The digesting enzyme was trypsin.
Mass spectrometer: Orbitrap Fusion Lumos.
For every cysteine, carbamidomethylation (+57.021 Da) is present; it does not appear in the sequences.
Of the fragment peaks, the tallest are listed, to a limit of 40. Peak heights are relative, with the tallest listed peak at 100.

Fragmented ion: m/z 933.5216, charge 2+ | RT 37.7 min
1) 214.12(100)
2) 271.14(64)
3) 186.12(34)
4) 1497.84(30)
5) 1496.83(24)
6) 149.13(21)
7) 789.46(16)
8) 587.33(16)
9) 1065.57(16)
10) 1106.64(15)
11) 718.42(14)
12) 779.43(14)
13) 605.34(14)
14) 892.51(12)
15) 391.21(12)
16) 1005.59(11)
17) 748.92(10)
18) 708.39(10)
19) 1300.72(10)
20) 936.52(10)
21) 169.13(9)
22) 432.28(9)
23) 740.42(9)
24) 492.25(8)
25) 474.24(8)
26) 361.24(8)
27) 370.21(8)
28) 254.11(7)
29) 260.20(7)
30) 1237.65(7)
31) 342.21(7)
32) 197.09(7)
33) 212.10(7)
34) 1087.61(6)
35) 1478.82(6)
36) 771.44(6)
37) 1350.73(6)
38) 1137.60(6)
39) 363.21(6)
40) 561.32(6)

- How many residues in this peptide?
  Length: 18 residues.

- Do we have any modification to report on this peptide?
  No, nothing to report.

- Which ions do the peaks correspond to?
  260.20 y2; 361.24 y3; 432.28 y4; 561.32 y5; 708.39 y6; 779.43 y7; 892.51 y8; 1005.59 y9; 1106.64 y10; 1300.72 y12; 1496.83 y14; 748.92 y14²⁺; 214.12 b2; 271.14 b3; 370.21 b4; 1087.61 b11; 1478.82 y14-H2O; 740.42 y14-NH3²⁺; 789.46 y15-H2O²⁺; 197.09 b2-NH3; 254.11 b3-NH3; 605.34 b7-H2O; 186.12 a2; 342.21 a4; 391.21 int. PVGH; 492.25 int. PVGHT; 1497.84 y14 iso1

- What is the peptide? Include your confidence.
  NVGVPVGHTIIAFEATLK (0.99)

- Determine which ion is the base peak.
  You are looking at b2 at m/z 214.12, which corresponds to the first 2 residues (NV), charge 1+.

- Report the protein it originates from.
  Adenylosuccinate lyase (Fjoh_5015, A5F9V7), residues 345 to 362.